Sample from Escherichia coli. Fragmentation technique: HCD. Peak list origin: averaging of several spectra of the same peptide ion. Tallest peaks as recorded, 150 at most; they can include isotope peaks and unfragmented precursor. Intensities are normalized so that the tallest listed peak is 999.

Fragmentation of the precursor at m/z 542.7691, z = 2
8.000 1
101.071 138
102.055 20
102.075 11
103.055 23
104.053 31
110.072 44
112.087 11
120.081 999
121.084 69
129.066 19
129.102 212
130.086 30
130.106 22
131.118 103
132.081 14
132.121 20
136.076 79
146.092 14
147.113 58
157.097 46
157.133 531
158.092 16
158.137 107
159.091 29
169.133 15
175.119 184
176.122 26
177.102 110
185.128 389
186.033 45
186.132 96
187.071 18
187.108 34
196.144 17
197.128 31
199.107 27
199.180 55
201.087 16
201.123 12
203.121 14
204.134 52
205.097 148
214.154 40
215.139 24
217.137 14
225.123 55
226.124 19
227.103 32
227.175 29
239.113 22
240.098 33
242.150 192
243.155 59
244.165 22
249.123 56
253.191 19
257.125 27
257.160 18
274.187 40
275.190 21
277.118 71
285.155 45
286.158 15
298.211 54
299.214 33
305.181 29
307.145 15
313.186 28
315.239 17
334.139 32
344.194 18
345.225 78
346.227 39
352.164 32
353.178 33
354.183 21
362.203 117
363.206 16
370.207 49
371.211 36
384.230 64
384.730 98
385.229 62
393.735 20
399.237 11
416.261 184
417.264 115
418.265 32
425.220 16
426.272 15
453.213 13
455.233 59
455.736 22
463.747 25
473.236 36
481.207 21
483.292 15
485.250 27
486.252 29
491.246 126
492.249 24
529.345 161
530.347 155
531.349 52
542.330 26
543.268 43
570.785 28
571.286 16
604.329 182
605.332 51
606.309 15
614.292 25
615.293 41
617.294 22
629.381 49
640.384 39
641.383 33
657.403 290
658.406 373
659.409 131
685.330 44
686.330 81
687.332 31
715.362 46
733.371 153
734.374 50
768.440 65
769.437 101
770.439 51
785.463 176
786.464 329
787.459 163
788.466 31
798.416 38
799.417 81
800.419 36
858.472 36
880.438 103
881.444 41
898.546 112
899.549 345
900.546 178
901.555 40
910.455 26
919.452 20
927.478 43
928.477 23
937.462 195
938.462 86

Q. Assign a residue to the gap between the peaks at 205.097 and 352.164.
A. The separation is 147.067, consistent with phenylalanine (F) at residue mass 147.068.

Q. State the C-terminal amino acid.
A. The residue is lysine (K).

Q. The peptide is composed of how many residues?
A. The peptide has 10 residues.

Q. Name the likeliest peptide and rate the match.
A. FGFEIEGTGK
Confidence: 99%

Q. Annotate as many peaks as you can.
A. 102.055 [imm. E]; 120.081 [imm. F]; 121.084 [imm. F iso1]; 129.102 [y1-18]; 130.086 [y1-17]; 130.106 [y1-18 iso1]; 147.113 [y1]; 177.102 [a2]; 187.108 [y2-17]; 204.134 [y2]; 205.097 [b2]; 305.181 [y3]; 334.139 [internal-GFE]; 344.194 [y4-18]; 352.164 [b3]; 362.203 [y4]; 363.206 [y4 iso1]; 453.213 [a4]; 473.236 [y5-18]; 481.207 [b4]; 491.246 [y5]; 492.249 [y5 iso1]; 604.329 [y6]; 605.332 [y6 iso1]; 715.362 [y7-18]; 733.371 [y7]; 734.374 [y7 iso1]; 880.438 [y8]; 881.444 [y8 iso1]; 919.452 [y9-18]; 937.462 [y9]; 938.462 [y9 iso1]

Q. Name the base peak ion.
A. It is imm. F at m/z 120.081: the immonium ion of phenylalanine.

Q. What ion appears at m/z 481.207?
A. Ion b4 is the peak at m/z 481.207: the first 4 residues (FGFE), charge 1+.